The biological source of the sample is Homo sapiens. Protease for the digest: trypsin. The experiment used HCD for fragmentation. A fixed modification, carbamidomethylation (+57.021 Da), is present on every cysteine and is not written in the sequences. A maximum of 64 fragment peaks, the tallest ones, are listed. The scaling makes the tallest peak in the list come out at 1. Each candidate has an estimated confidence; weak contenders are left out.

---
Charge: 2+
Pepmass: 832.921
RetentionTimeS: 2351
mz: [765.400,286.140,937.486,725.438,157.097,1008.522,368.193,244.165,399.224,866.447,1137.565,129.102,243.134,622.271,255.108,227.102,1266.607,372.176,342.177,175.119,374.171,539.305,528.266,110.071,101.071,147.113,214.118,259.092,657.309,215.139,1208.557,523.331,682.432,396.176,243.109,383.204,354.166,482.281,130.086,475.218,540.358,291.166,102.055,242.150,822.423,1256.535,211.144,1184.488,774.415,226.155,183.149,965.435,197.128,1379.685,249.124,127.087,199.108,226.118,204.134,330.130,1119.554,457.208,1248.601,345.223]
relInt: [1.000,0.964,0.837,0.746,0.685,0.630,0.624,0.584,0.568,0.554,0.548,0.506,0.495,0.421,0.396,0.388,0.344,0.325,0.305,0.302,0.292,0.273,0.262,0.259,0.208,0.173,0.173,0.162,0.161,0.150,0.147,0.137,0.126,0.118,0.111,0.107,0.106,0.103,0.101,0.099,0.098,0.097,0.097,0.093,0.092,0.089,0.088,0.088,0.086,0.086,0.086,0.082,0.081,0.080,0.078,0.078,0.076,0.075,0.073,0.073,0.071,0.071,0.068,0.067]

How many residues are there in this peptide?
A total of 15 residues.

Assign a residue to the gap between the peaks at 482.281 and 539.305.
Observed 57.024, residue mass 57.021, matched to glycine (G).

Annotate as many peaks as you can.
- 765.400: y7
- 286.140: b2
- 937.486: y9
- 157.097: b1
- 1008.522: y10
- 399.224: b3
- 866.447: y8
- 1137.565: y11
- 129.102: a1
- 243.134: EL internal
- 227.102: PE internal
- 1266.607: y12
- 372.176: ELE internal
- 175.119: y1
- 539.305: y5
- 528.266: b4
- 110.071: immonium H
- 259.092: EE internal
- 657.309: b5
- 215.139: EL-CO internal
- 383.204: y7^2
- 354.166: ELE-H2O internal
- 482.281: y4
- 102.055: immonium E
- 1379.685: y13
- 199.108: TP internal
- 330.130: EEA internal
- 1119.554: y11-H2O
- 1248.601: y12-H2O
- 345.223: y3

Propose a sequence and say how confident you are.
  [Carbamyl]-LELEEAATPEGHAVR (almost certain, 99%)

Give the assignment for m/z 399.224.
Ion b3 is the peak at m/z 399.224: the first 3 residues (LEL), charge 1+.

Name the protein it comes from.
Laminin subunit alpha-5 (LAMA5, O15230), residues 876 to 890.

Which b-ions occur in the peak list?
b1, b2, b3, b4 and b5.